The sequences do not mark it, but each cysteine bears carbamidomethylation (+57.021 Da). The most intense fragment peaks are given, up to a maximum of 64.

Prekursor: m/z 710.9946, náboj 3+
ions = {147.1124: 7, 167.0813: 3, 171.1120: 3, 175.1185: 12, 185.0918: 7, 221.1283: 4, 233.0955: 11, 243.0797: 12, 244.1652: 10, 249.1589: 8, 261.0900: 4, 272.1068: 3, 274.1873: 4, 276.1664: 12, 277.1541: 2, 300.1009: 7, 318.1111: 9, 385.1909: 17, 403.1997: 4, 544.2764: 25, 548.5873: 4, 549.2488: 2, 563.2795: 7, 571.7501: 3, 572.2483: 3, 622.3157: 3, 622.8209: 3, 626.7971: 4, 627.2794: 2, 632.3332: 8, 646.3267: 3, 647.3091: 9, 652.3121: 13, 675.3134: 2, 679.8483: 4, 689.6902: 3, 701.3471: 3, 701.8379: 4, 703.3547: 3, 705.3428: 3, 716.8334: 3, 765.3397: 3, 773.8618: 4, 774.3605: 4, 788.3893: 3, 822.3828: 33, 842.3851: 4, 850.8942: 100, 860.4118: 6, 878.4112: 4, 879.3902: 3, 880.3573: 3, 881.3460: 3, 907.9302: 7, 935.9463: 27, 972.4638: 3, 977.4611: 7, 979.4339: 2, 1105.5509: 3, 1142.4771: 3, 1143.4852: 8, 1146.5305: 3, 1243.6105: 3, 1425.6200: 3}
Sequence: EMGIGPNETDARPAEASETR (very strong)
Formula: C85H139N27O35S
Matched intensity: 60%
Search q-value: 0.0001
Residues the ladder does not order: E1-M2, T9-D10, A11-R12, P13-E15, A16-E18
Peak assignments: internal-GI (171.1120), y1 (175.1185), a2 (233.0955), b2-H2O (243.0797), b2 (261.0900), y2 (276.1664), b3-H2O (300.1009), b3 (318.1111), y10^2 (544.2764), y5 (563.2795), b12-H2O^2 (627.2794), y12^2 (652.3121), y13^2 (716.8334), y14-NH3^2 (765.3397), y14^2 (773.8618), y14^2+i (774.3605), y15^2 (822.3828), y16^2 (850.8942), y8 (860.4118), y18^2 (935.9463)

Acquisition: The origin of the sample is Nasonia vitripennis. Cleavage enzyme: trypsin. Spectra from Q Exactive HF.